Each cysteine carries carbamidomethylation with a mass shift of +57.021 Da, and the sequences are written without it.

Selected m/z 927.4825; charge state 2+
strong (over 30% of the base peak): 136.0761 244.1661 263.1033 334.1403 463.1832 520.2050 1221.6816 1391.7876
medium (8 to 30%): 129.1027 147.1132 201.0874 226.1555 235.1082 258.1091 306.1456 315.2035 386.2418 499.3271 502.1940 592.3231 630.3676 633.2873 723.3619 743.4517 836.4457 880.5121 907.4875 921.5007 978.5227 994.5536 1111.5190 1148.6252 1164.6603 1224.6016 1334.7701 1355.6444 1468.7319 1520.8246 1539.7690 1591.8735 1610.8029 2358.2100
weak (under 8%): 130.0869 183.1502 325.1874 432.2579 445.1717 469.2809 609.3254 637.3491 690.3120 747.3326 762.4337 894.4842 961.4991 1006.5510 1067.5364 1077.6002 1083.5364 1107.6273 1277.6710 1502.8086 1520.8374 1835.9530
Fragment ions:
| m/z | ion |
|---|---|
| 147.1132 | y1 |
| 244.1661 | y2 |
| 315.2035 | y3 |
| 386.2418 | y4 |
| 499.3271 | y5 |
| 630.3676 | y6 |
| 743.4517 | y7 |
| 880.5121 | y8 |
| 994.5536 | y9 |
| 1107.6273 | y10 |
| 1164.6603 | y11 |
| 1221.6816 | y12 |
| 1334.7701 | y13 |
| 1391.7876 | y14 |
| 1520.8246 | y15 |
| 1591.8735 | y16 |
| 263.1033 | b2 |
| 334.1403 | b3 |
| 463.1832 | b4 |
| 520.2050 | b5 |
| 633.2873 | b6 |
| 690.3120 | b7 |
| 747.3326 | b8 |
| 1111.5190 | b11 |
| 1224.6016 | b12 |
| 1355.6444 | b13 |
| 1468.7319 | b14 |
| 1539.7690 | b15 |
| 1610.8029 | b16 |
| 129.1027 | y1-18 |
| 130.0869 | y1-17 |
| 226.1555 | y2-18 |
| 1502.8086 | y15-18 |
| 445.1717 | b4-18 |
| 502.1940 | b5-18 |
| 235.1082 | a2 |
| 306.1456 | a3 |
| 201.0874 | int(AE) |
| 258.1091 | int(AEG) |
| 136.0761 | imm Y |
Proposed peptides:
1) [+27.9949]-AYAEGLGGLNHIMIAAPK: 85%
Modifications: formylation on the N-terminus
Elemental formula: C83H132N22O24S
Calculated monoisotopic mass: 1852.9506 Da
Precursor mass error: -0.1 ppm
Protein match: Uncharacterized protein (SMACR_06411, A0A8S8ZEP7)
Protein's organism: Sordaria macrospora
Neutral mass: 1852.950 Da
Order taken from the database: A1-Y2

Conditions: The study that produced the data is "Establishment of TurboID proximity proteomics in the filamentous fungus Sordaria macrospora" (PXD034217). Sample source (organism): Sordaria macrospora. The study establishes TurboID-based proximity labeling (BioID) in the filamentous fungus Sordaria macrospora, using the STRIPAK complex interactor SCI1 as bait. Four biological replicates of a deletion strain complemented with SCI1-TurboID and four of a control strain expressing free TurboID were biotin-boosted, and biotinylated proteins were affinity-enriched and quantified label-free. Recorded for this sample: material: mycelium; medium: Sordaria Westergaard's medium with 50 nM biotin and 40 mg/L arginine; time: 4 days growth; treatment: biotin boost 10 µM, 30 min; extract: biotin affinity purification (Strep-Tactin). Protease used: trypsin. Measured on Q Exactive HF. Fragment peaks have been charge-reduced to 1+ wherever their charge could be determined.